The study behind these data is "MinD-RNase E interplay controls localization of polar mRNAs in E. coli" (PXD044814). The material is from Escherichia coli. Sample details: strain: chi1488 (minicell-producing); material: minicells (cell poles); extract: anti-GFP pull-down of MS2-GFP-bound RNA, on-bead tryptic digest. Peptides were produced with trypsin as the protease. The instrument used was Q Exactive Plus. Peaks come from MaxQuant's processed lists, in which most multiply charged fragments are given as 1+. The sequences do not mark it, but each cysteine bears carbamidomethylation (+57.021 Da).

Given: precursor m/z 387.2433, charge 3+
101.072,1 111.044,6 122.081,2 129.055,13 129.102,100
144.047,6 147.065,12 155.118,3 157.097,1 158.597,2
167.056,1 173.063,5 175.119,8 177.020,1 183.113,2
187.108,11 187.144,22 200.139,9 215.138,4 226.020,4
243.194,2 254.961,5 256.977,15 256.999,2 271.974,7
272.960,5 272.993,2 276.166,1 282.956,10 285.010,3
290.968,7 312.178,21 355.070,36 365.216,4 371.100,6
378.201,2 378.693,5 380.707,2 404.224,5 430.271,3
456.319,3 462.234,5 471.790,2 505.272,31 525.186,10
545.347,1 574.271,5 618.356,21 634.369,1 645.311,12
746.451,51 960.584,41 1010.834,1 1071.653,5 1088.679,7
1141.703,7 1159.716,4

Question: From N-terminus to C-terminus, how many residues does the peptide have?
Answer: Number of residues: 10.

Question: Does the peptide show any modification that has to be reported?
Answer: No modification to report.

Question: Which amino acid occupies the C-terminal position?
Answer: Arginine (R).

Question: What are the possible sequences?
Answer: AKTIKITQTR
Confidence in the match: 99%
Other candidates: nothing close

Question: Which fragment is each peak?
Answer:
imm. Q: 101.072
y1: 175.119
b2-NH3: 183.113
b2: 200.139
y2: 276.166
y6-NH3++: 365.216
y3: 404.224
y7++: 430.271
int. TIKI: 456.319
y8-H2O++: 471.790
y4: 505.272
y5: 618.356
y6: 746.451
y8: 960.584
y9-NH3: 1071.653
y9: 1088.679
prec: 1159.716